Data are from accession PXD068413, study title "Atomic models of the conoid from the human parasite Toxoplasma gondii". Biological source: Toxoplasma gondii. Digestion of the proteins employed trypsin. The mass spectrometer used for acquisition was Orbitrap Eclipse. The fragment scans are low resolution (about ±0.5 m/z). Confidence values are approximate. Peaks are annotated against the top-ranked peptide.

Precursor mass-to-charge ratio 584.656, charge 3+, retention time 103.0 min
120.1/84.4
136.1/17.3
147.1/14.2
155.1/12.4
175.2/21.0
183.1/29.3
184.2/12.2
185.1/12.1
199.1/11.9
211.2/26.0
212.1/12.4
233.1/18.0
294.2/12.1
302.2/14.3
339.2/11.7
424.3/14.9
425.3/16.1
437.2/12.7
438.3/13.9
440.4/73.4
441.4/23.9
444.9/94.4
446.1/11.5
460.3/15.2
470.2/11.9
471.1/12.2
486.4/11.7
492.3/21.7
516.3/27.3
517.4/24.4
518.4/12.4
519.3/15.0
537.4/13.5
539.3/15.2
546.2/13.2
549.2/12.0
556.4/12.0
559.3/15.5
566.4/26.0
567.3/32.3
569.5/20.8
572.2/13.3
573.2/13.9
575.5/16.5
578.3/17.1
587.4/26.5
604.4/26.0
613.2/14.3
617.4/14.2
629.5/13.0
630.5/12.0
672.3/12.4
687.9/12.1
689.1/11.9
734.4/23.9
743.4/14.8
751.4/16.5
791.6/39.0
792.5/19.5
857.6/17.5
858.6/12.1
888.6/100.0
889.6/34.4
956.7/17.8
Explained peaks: y1 = 147.1; y4 = 440.4; y5 = 587.4; y6 = 734.4; y7 = 791.6; y8 = 888.6; y8++ = 444.9; b6 = 604.4; b7 = 751.4; b5-NH3 = 516.3; immonium F = 120.1; y4 isotope = 441.4; y7 isotope = 792.5; y8 isotope = 889.6
Candidate peptides: {"FLASNAFLPGFFPPVK": "99%"}
Monoisotopic mass: 1750.9447 Da | Share of listed intensity explained: 44% | From protein: NUP210 Ig-like domain-containing protein (TGME49_297745, S8GJZ6) | Taxon: Toxoplasma gondii | Precursor neutral mass: 1750.946 Da